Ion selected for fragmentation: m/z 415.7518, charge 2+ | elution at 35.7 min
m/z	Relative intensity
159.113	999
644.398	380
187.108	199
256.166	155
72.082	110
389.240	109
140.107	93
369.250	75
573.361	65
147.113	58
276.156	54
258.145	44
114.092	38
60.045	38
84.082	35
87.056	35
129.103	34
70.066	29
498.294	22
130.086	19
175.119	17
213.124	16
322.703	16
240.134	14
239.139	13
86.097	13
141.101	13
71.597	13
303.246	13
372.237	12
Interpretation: SVAK(prop)LEK, 90%
Error: -2.3 ppm
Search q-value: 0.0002
Measured neutral mass: 829.489 Da
Residues whose order the peaks leave open: none
Annotated peaks: 147.11 y1; 276.16 y2; 389.24 y3; 573.36 y4; 644.40 y5; 322.70 y5^2; 372.24 y6^2; 187.11 b2; 258.15 b3; 129.10 y1-H2O; 130.09 y1-NH3; 240.13 b3-H2O; 213.12 b4-NH3^2; 60.05 a1; 159.11 a2; 256.17 int AK(prop); 369.25 int AK(prop)L; 498.29 int AK(prop)LE; 72.08 imm(V); 84.08 imm(K-NH3); 86.10 imm(L/I)

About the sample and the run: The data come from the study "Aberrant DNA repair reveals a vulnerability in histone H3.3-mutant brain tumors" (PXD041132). The sample was taken from Homo sapiens. The proteins underwent trypsin digestion. Precursors were fragmented using HCD; instrument: Q Exactive HF.